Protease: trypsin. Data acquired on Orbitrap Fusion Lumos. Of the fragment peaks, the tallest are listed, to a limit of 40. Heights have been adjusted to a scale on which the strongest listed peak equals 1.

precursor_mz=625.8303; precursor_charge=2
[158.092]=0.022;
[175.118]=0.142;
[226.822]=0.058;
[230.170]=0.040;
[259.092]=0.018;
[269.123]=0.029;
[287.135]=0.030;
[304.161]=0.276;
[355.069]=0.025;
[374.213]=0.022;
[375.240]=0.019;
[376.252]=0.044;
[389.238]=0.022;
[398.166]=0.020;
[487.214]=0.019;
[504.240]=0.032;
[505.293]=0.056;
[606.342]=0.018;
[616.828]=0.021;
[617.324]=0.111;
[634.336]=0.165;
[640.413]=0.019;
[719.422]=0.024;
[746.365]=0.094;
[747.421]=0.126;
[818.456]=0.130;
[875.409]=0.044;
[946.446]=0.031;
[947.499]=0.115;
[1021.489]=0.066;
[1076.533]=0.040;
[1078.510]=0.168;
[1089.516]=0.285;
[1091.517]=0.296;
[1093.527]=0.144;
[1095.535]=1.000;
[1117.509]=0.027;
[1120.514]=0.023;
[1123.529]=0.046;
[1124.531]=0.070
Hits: {"[TMTpro]-AEELAEER": 0.99}
Modified residues: a TMTpro tag on the N-terminus
Precursor mass error: -1.1 ppm
Share of listed intensity explained: 38%
Bond coverage: 7 of 7
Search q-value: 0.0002
Neutral mass: 1249.646 Da
Order not shown by the fragments: none
Assignments:
158.09  y1-NH3
175.12  y1
287.14  y2-NH3
304.16  y2
376.25  b1
487.21  y4-NH3
504.24  y4
505.29  b2
606.34  a3
616.83  parent-H2O²⁺
617.32  y5
634.34  b3
719.42  a4
746.37  y6
747.42  b4
818.46  b5
875.41  y7
947.50  b6
1076.53  b7